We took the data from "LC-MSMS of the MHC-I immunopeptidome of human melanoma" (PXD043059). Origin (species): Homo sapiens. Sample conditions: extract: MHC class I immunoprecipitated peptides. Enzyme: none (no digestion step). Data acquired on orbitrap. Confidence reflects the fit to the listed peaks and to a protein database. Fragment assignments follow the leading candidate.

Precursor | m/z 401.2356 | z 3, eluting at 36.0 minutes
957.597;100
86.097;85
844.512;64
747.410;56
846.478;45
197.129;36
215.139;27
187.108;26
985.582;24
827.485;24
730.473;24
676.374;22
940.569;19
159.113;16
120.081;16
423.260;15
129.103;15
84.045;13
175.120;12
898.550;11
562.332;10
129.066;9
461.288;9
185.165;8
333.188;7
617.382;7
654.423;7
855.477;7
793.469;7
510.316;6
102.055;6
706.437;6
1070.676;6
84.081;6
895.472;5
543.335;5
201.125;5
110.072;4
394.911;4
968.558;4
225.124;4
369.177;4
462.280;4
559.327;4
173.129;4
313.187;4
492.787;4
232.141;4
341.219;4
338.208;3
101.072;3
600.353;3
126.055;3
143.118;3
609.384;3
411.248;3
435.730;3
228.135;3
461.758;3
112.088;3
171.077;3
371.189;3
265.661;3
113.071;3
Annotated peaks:
- 175.120: y_1 +R
- 232.141: y_2 +G
- 333.188: y_3 +T
- 461.288: y_4 +K
- 562.332: y_5 +T
- 676.374: y_6 +N
- 747.410: y_7 +A
- 846.478: y_8 +V
- 225.124: b_2-H2O
- 338.208: b_3-H2O
- 102.055: a_1
- 215.139: a_2
- 84.045: immonium E-H2O
- 84.081: immonium K-NH3
- 86.097: immonium L/I
- 112.088: immonium R-NH3
Shortlist:
  ELIVANTKTGR (99%)
Mods: none; Formula: C51H92N16O17; Theoretical neutral mass: 1200.6826 Da; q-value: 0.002; Taxon: Homo sapiens; Neutral mass: 1200.685 Da